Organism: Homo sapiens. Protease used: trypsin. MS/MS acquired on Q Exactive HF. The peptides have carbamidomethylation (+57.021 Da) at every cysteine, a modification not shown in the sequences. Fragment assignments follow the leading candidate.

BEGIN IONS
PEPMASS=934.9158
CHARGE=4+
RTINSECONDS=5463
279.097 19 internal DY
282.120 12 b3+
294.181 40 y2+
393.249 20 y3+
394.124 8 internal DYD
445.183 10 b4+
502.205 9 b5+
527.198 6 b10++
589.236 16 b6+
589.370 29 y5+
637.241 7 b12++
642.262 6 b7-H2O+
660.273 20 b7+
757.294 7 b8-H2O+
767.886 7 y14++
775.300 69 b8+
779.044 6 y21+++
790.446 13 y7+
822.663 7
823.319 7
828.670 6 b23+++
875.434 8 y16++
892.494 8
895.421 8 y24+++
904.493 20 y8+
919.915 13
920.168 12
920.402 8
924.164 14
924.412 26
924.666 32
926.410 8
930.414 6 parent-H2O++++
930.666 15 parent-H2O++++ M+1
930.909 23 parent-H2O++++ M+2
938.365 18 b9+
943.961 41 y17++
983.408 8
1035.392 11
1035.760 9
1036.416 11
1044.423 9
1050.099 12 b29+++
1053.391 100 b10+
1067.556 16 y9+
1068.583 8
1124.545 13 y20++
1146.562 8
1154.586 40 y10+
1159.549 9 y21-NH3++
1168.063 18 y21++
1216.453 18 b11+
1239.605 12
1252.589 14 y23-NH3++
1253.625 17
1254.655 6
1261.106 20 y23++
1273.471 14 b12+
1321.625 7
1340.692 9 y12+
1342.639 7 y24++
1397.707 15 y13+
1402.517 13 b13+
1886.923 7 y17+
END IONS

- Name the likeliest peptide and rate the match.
  HGSYGSADYDYGESGFR(+0.98)HSQHGSVSYNSNPVVFK, probability 90%

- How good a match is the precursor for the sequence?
  The theoretical value, m/z 934.9135, yields a relative error of +2.4 ppm.